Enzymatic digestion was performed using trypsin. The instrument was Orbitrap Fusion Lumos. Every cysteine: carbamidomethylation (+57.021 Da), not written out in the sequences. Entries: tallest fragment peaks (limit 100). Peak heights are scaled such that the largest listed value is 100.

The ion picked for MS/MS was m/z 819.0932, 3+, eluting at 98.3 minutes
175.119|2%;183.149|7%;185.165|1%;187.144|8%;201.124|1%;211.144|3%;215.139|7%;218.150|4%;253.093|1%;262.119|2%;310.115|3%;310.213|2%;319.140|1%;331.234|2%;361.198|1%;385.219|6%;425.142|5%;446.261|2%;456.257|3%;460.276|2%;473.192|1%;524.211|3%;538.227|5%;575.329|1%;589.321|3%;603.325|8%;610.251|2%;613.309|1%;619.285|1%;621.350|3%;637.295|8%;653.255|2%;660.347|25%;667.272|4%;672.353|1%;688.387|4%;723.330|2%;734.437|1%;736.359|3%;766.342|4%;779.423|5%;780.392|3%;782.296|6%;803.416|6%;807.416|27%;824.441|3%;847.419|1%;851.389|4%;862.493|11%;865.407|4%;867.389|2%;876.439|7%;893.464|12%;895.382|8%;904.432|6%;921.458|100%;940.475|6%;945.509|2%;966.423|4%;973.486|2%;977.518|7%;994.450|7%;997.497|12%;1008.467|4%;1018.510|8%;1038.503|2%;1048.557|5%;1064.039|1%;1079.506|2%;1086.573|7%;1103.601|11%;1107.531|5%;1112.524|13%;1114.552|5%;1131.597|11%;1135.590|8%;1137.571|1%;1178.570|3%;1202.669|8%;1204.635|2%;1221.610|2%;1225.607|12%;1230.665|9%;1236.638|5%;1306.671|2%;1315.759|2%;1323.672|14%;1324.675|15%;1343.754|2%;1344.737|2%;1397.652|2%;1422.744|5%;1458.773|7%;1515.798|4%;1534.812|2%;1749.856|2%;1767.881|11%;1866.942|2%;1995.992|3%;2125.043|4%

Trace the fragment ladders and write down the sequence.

The precursor at m/z 819.0932, charge 3+, has a neutral mass of 2454.258 Da.

y ladder, read from the C-terminal end, beginning with water plus a proton (19.018):
y2 218.150: +199.132 = possibly A + K (order not shown)
y3 331.234: +113.084 = L/I
y4 460.276: +129.042 = E
y5 589.321: +129.045 = E
y6 688.387: +99.066 = V
y7 803.416: +115.029 = D
y8 940.475: +137.059 = H
y9 997.497: +57.022 = G
y10 1112.524: +115.027 = D
y11 1225.607: +113.083 = L/I
y12 1324.675: +99.068 = V
y14 1534.812: +210.137 = possibly L/I + P (order not shown)
Delta (MH+ - last y): 920.45 = a gap, left open

b-ion series, N-terminus onward, starting at 1.007 (a proton):
b? 385.219: +384.212 = a gap, left open
b? 456.257: +71.038 = A
b? 603.325: +147.068 = F
b? 660.347: +57.022 = G
b? 807.416: +147.069 = F
b? 921.458: +114.042 = N
b? 1018.510: +97.052 = P
b? 1131.597: +113.087 = L/I
b? 1230.665: +99.068 = V
b? 1343.754: +113.089 = L/I
b? 1458.773: +115.019 = D
b? 1515.798: +57.025 = G
b? 1767.881: +252.083 = possibly D + H (order not shown)
b? 1866.942: +99.061 = V
b? 1995.992: +129.050 = E
b? 2125.043: +129.051 = E
Spacing between the final b ion and MH+ minus water: 312.21 = tentatively R + R

Combined: [gap 384.212]AFGFNPLVLDGHDVEEL[gap 199.132]. These steps give only the mass of each gap. Each L may be isoleucine.

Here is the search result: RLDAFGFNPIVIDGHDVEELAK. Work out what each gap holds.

The gap of 384.212 is RLD, calculated 384.212.
The gap of 199.132 is AK, calculated 199.132.
Calculated mass 2454.254 Da; observed 2454.258 Da.

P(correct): 99%
Matched peaks: 218.150 y2; 331.234 y3; 460.276 y4; 589.321 y5; 688.387 y6; 803.416 y7; 940.475 y8; 997.497 y9; 1112.524 y10; 1225.607 y11; 613.309 y11(2+); 1324.675 y12; 1534.812 y14; 385.219 b3; 456.257 b4; 603.325 b5; 660.347 b6; 807.416 b7; 921.458 b8; 1018.510 b9; 1131.597 b10; 1230.665 b11; 1343.754 b12; 1458.773 b13; 1515.798 b14; 1767.881 b16; 1866.942 b17; 1995.992 b18; 2125.043 b19; 201.124 y2-17; 1306.671 y12-18; 904.432 b8-17; 575.329 a5; 779.423 a7; 893.464 a8; 1103.601 a10; 1202.669 a11; 1315.759 a12; 183.149 internal-PI-28; 211.144 internal-PI; 253.093 internal-HD; 262.119 internal-FN; 310.115 internal-DGH; 310.213 internal-PIV; 319.140 internal-GFN; 425.142 internal-DGHD; 473.192 internal-DVEE
Probable co-eluting peptide: TIVSTSADGAIFLWR, 2+, precursor 818.94. Ions: 175.119 y1; 215.139 b2; 361.198 y2; 621.350 y4; 734.437 y5; 862.493 y7; 977.518 y8; 1048.557 y9; 1135.590 y10; 1236.638 y11; 1323.672 y12; 1422.744 y13